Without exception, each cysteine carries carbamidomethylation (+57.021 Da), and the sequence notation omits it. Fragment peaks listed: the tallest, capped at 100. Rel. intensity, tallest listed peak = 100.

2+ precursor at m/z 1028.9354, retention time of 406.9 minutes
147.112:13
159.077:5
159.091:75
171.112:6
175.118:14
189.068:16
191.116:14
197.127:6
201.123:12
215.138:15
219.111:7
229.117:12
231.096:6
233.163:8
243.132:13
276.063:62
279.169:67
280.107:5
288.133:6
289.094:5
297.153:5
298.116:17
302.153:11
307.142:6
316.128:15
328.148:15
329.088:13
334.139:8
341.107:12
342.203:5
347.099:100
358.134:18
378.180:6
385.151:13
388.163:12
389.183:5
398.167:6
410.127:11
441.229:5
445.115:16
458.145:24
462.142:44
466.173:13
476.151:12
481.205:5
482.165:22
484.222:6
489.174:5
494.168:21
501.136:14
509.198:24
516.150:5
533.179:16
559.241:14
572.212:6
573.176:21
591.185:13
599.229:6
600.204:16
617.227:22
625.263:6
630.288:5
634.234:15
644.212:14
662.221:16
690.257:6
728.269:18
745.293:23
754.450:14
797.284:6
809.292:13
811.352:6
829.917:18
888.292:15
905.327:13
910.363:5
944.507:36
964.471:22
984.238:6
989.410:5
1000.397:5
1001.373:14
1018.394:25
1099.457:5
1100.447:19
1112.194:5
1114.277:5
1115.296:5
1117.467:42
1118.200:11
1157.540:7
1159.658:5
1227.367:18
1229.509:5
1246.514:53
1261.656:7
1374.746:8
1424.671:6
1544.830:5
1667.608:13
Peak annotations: y2 at 279.169; y5 at 625.263; y6 at 811.352; b4 at 358.134; b6 at 617.227; b7 at 745.293; b8 at 905.327; b9 at 1018.394; b10 at 1117.467; b11 at 1246.514; b4-NH3 at 341.107; b5-NH3 at 501.136; b6-H2O at 599.229; b6-NH3 at 600.204; b7-NH3 at 728.269; b8-NH3 at 888.292; b9-H2O at 1000.397; b9-NH3 at 1001.373; b10-H2O at 1099.457; b10-NH3 at 1100.447; b11-NH3 at 1229.509; int. DAF at 334.139; int. LVE at 342.203; int. CDA at 347.099; int. CVQ at 388.163; int. WCD at 462.142; int. CDAF at 494.168; int. WCDA at 533.179; int. EWCD at 591.185; immonium W at 159.091
Putative IDs:
1. QGGDCVQCLVEWCDAFL - very high
Formula: C87H129N23O29S3
Calculated monoisotopic mass: 2055.8489 Da
Precursor mass error: +3.6 ppm
Intensity explained: 47%
Cleavages seen: 9 of 16
From protein: Barrier-to-autointegration factor-like protein (TRIADDRAFT_30004, B3S6G9)
Protein positions: 74-90
Neutral mass: 2055.856 Da
Order not fixed by the main ion series: Q1-D4, C5-V6, C13-A15, F16-L17

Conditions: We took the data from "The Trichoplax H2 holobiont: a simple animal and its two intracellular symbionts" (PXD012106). organism=Trichoplax sp. H2. Sample conditions: material: whole animals. Protease: trypsin. Recorded with HCD fragmentation (instrument: Q Exactive).